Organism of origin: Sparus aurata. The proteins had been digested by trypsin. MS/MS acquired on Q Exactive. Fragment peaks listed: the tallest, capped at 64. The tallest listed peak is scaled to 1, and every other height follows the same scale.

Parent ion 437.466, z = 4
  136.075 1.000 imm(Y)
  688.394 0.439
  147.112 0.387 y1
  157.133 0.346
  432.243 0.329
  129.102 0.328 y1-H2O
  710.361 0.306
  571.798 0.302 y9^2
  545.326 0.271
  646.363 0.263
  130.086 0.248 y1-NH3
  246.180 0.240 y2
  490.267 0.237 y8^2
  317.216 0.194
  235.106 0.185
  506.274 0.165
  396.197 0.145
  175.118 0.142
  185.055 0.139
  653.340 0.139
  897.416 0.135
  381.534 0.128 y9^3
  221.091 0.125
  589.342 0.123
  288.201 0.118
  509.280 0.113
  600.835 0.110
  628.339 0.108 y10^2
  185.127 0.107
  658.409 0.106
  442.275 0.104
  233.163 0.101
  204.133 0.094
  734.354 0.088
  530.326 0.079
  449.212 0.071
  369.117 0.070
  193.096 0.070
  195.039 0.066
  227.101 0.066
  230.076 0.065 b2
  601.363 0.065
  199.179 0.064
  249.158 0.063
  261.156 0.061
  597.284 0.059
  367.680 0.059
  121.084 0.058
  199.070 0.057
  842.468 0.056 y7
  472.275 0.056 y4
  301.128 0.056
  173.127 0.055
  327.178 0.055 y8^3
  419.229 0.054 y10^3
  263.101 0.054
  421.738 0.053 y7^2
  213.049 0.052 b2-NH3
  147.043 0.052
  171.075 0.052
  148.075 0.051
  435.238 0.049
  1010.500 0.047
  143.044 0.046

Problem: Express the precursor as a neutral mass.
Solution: The neutral mass is 1745.835 Da, from (m/z − 1.00728) × 4.

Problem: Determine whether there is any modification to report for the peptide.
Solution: Nope.

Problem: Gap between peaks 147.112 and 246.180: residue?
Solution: Here the gap is 99.068, a match for valine (V) with its residue mass of 99.068.

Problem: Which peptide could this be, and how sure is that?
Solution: DNDFIYHDRVPEVK (almost certain)

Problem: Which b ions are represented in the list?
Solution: b2.

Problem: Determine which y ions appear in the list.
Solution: y1, y2, y4, y7, y8, y9 and y10.

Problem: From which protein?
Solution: Programmed cell death 6-interacting protein (pdcd6ip, A0A671U1Q6), residues 313 to 326.

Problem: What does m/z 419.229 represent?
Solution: The annotation at m/z 419.229 is y10^3, which stands for the last 10 residues (IYHDRVPEVK), charge 3+.